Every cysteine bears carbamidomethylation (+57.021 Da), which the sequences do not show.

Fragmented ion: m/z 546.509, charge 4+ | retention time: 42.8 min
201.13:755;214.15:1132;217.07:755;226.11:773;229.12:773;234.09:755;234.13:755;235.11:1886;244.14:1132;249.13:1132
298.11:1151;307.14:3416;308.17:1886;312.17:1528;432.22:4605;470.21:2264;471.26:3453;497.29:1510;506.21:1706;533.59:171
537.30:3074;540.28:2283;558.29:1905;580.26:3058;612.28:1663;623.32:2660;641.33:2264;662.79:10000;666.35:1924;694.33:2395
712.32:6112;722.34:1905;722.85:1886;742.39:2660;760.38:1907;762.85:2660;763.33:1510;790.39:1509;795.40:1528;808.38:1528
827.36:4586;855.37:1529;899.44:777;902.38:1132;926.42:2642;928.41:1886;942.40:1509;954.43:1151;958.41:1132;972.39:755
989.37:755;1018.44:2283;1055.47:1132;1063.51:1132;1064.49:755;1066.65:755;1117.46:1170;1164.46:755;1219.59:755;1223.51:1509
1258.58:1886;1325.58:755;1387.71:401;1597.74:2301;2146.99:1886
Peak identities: 307.14 -> y2 +CK, 470.21 -> y3 +Y, 712.32 -> y5 +EI, 827.36 -> y6 +D, 926.42 -> y7 +V, 1063.51 -> y8 +H, 1223.51 -> y9 +C, 662.79 -> y10^2 +T, 762.85 -> y12^2 +TV, 471.26 -> b4, 558.29 -> b5 +S, 760.38 -> b7 +TT, 694.33 -> y5-H2O, 226.11 -> b2-NH3, 540.28 -> b5-H2O, 641.33 -> b6-H2O, 742.39 -> b7-H2O
Ranking:
#1 KNLDSTTVTCHVDEIYCK (firm, 99%)
Mods: only the fixed ones
Theoretical neutral mass: 2182.0035 Da
Explained intensity: 43%
Bond coverage: 12 of 17
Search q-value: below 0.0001
Observed mass: 2182.007 Da

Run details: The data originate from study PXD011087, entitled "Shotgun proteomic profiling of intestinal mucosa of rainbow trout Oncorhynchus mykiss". In terms of species, the sample is from Oncorhynchus mykiss. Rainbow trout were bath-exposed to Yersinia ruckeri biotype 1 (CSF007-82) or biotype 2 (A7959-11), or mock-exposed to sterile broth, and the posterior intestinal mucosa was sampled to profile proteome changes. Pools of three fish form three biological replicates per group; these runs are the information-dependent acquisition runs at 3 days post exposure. The sample: material: posterior intestinal mucosa; treatment: mock exposure (sterile tryptic soya broth); time: 3 days post exposure; extract: FASP tryptic digest. Digested with trypsin. Measured on TripleTOF 5600.